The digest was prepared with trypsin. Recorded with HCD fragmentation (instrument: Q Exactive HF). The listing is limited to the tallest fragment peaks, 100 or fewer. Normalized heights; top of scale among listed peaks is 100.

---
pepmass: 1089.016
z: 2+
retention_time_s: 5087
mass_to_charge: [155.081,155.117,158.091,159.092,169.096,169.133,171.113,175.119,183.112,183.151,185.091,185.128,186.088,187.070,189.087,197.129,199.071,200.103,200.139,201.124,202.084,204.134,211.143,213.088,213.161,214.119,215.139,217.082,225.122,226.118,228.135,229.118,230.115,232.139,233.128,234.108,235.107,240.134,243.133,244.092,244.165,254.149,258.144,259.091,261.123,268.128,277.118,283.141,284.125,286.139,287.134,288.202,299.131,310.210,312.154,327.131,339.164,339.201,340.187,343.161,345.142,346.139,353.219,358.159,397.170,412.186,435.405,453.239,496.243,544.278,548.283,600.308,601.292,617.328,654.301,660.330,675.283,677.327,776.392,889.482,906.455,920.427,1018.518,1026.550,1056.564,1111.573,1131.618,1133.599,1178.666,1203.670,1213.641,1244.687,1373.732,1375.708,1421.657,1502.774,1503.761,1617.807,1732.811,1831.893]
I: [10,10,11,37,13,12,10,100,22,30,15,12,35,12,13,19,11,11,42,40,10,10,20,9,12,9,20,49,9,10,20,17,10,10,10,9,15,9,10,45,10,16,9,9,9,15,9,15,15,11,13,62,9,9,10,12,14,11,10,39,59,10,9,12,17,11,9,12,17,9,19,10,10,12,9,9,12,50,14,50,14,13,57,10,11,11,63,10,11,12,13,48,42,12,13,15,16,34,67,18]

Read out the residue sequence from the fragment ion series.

The precursor's neutral mass is 2176.017 Da, given m/z 1089.016 and charge 2+.

y ladder as read from the C-terminus, with water plus a proton (19.018) as the base:
y1 175.119: +156.101 = R
y2 288.202: +113.083 = L/I
y4 548.283: +260.081 = possibly E + M
y5 677.327: +129.044 = E
y6 776.392: +99.065 = V
y7 889.482: +113.090 = L/I
y8 1018.518: +129.036 = E
y9 1131.618: +113.100 = L/I
y10 1244.687: +113.069 = L/I
y11 1373.732: +129.045 = E
y12 1502.774: +129.042 = E
y13 1617.807: +115.033 = D
y15 1831.893: +214.086 = possibly D + V
Step from the last y ion to MH+: 345.13 = unidentified residues

What the steps support is {345.13}{214.086}DEELLELVE{260.081}LR; they leave the rest open. Mass does not tell L from I, so L stands for either.

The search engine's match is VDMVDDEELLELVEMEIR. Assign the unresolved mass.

VDM accounts for the 345.13 gap (calc. 345.136).
VD accounts for the 214.086 gap (calc. 214.095).
ME accounts for the 260.081 gap (calc. 260.083).
Total: 2176.028 Da calculated, 2176.017 Da from the precursor.

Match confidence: probable
Peak assignments: y1-NH3 at 158.091, y1 at 175.119, y2 at 288.202, b3 at 346.139, y4 at 548.283, y5 at 677.327, y6 at 776.392, y7 at 889.482, y8 at 1018.518, y9 at 1131.618, y10 at 1244.687, y11 at 1373.732, y12 at 1502.774, y13 at 1617.807, y14 at 1732.811, y15 at 1831.893